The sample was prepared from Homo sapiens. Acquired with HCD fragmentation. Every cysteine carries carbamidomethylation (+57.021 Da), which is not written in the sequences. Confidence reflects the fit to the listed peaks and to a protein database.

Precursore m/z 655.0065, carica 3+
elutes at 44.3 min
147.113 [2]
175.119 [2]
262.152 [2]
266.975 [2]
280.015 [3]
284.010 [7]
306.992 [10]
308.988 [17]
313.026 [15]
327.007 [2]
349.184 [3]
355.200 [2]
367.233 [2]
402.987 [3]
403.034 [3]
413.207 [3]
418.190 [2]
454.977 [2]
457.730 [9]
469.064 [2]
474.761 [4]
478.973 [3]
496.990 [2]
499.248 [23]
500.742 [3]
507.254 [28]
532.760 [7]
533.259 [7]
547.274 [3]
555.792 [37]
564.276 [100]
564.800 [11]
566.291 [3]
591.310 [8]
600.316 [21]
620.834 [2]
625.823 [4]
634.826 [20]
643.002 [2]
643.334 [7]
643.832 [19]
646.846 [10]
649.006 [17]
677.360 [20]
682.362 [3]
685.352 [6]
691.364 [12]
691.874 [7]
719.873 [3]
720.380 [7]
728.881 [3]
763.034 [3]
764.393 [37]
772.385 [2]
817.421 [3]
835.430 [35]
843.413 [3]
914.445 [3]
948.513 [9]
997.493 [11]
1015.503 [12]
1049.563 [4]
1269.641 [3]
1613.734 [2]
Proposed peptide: RNM(+15.99)PGLSAATLASLGGTSSR
Reliability: almost certain
PTMs: oxidation on M3; Theoretical neutral mass: 1961.9953 Da; Mass error: +1.2 ppm; Bond coverage: 14 of 19; Source protein: Leucine-rich repeat flightless-interacting protein 1 (LRRFIP1, Q32MZ4); Residues: 98-117
Peak assignments: y(6) 564.276; y(8) 764.393; b(11)-18^2+ 555.792; y(9) 835.430; y(5) 507.254; b(10)-18^2+ 499.248; b(12)^2+ 600.316; b(13)-18^2+ 634.826; y(7) 677.360; b(13)^2+ 643.832; precursor-18^3+ 649.006; b(14)-18^2+ 691.364; b(10) 1015.503; b(10)-18 997.493; b(11)^2+ 564.800; y(10) 948.513; b(9)^2+ 457.730; b(12)-18^2+ 591.310; b(6) 685.352; y(10)^2+ 474.761; y(11) 1049.563; b(15)^2+ 728.881; b(8)-18^2+ 413.207; b(15)-18^2+ 719.873; y(9)-18 817.421; y(3) 349.184; b(13)-17 1269.641; b(8) 843.413; y(2) 262.152; b(3) 418.190; y(1) 175.119; b(7) 772.385; int. PGLS 355.200